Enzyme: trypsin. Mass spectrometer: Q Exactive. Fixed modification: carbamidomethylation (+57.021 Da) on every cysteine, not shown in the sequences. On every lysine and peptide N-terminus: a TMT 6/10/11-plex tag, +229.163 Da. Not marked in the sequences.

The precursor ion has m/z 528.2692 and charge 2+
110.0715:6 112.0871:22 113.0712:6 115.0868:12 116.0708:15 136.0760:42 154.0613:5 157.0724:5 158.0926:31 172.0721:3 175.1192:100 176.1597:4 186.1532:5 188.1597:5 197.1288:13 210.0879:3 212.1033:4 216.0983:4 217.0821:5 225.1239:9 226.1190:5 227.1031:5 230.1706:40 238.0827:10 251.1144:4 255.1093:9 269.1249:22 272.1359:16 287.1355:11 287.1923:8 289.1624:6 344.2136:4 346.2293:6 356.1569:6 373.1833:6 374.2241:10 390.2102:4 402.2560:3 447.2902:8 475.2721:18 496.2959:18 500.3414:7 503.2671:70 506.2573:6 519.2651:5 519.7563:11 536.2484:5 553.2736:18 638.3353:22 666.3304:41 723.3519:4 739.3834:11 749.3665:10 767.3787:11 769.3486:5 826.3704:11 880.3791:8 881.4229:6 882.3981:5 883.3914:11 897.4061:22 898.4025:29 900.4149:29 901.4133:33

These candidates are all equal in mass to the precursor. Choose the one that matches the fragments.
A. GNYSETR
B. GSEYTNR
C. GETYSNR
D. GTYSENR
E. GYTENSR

GSEYTNR, listed as B.

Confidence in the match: firm
Annotation:
imm(R-NH3) 112.0871
imm(Y) 136.0760
y1-NH3 158.0926
y1 175.1192
int TN 216.0983
int SE 217.0821
whole tag 230.1706
y2-NH3 272.1359
b1 287.1923
y2 289.1624
a2 346.2293
y3-NH3 373.1833
b2 374.2241
y3 390.2102
a3 475.2721
b3 503.2671
p-H2O(2+) 519.2651
p-NH3(2+) 519.7563
y4-NH3 536.2484
y4 553.2736
a4 638.3353
b4 666.3304
a5 739.3834
b5-H2O 749.3665
b5 767.3787
y6 769.3486
b6 881.4229